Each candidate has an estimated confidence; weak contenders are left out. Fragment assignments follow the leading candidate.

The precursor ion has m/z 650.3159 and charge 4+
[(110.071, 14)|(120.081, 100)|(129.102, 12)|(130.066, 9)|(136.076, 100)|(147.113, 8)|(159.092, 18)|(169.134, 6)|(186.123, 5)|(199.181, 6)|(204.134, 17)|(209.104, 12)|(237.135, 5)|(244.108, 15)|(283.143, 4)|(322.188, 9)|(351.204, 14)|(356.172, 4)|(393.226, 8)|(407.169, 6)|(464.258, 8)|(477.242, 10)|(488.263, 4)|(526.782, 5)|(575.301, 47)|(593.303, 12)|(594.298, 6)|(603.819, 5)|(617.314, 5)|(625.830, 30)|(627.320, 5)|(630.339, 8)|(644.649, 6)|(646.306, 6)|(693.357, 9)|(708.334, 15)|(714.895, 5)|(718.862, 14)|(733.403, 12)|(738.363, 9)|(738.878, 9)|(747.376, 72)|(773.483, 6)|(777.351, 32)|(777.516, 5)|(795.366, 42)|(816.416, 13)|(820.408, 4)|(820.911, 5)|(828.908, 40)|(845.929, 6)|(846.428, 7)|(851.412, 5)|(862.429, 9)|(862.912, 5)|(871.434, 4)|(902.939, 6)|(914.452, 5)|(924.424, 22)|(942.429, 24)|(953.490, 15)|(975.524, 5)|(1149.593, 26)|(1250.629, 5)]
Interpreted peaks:
imm(F): 120.081
imm(Y): 136.076
y13++: 747.376
y10++: 575.301
b8: 795.366
y14++: 828.908
b8-H2O: 777.351
y11++: 625.830
y10: 1149.593
b9: 942.429
b9-H2O: 924.424
imm(W): 159.092
y2: 204.134
y8: 953.490
b7: 708.334
int(GW): 244.108
y3: 351.204
y12++: 718.862
imm(H): 110.071
y7: 816.416
b2: 209.104
y1-H2O: 129.102
b6: 593.303
y8++: 477.242
y13-H2O++: 738.363
b3: 322.188
b5: 464.258
y6: 630.339
y1: 147.113
b4: 393.226
int(YGW): 407.169
y9++: 526.782
y14-NH3++ isotope: 820.911
y11-NH3++: 617.314
y11: 1250.629
int(VH): 237.135
y2-H2O: 186.123
int(AHF): 356.172
y4: 488.263
y14-NH3++: 820.408
Hits:
#1 AHLAAEDSFYGWTPVHWAAHFGK - confident, 99%
Mods: none
Elemental formula: C124H164N32O31
Calculated mass: 2597.2240 Da
Mass error: +4.0 ppm
Cleavages seen: 20 of 22
Measured neutral mass: 2597.234 Da

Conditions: The sample was taken from Mus musculus. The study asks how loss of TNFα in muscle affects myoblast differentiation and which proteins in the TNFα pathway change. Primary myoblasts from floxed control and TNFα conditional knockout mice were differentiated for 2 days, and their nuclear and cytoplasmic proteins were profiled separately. Sample details: material: primary myoblasts; genotype: floxed control (Tnf flox); time: 2 days differentiation; extract: cytoplasmic protein fraction. Cleavage enzyme: trypsin. Run on Orbitrap Exploris 480, fragmented with HCD.